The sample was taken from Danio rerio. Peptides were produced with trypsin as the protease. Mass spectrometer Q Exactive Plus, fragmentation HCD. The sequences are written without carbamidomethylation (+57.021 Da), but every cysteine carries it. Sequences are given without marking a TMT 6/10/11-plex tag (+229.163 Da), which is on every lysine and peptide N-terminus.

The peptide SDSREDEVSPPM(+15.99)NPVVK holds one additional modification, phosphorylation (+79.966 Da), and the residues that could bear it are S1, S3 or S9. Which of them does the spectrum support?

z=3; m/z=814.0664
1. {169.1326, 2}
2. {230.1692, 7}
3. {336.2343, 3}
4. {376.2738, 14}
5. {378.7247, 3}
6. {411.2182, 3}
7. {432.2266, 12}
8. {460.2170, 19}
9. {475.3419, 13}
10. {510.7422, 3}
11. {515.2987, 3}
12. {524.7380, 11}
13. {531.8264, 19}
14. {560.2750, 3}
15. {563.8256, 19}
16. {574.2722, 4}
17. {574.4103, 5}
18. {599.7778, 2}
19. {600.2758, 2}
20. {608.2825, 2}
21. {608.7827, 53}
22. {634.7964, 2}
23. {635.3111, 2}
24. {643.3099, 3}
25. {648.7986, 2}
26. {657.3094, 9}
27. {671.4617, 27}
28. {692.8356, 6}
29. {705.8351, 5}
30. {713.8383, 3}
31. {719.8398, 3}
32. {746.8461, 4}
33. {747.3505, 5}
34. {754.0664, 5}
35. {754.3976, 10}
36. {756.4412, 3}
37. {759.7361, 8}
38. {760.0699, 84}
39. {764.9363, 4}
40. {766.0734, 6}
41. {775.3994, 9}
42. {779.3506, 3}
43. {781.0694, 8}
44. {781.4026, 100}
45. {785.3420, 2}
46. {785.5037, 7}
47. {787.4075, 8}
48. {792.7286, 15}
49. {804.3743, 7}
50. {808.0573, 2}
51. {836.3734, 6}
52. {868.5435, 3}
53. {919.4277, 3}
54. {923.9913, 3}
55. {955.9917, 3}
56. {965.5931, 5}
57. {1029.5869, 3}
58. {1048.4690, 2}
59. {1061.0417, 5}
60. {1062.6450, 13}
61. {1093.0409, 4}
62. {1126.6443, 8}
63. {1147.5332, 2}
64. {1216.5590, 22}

Assigned site S9: SDSREDEVS(+79.97)PPM(+15.99)NPVVK. S9, not S3, is consistent with b6^2 at 460.2170, b7^2 at 524.7380 and b8^2 at 574.2722. The evidence from b2 at 432.2266, b6^2 at 460.2170 and b7^2 at 524.7380 fits S9 and not S1.

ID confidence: near certain, 99%
Explained peaks:
mz,ion
376.2738,y1
475.3419,y2
574.4103,y3
671.4617,y4
336.2343,y4^2
785.5037,y5
1029.5869,y7
515.2987,y7^2
1126.6443,y8
563.8256,y8^2
432.2266,b2
919.4277,b6
460.2170,b6^2
1048.4690,b7
524.7380,b7^2
1147.5332,b8
574.2722,b8^2
868.5435,y6-CH4SO
965.5931,y7-CH4SO
1062.6450,y8-CH4SO
531.8264,y8-CH4SO^2
955.9917,y15-H3PO4^2
1216.5590,b9-H3PO4
608.7827,b9-H3PO4^2
657.3094,b10-H3PO4^2
705.8351,b11-H3PO4^2
779.3506,b12-H3PO4^2
836.3734,b13-H3PO4^2
781.4026,parent-H3PO4^3
792.7286,parent-CH4SO^3
808.0573,parent-H2O^3
230.1692,whole tag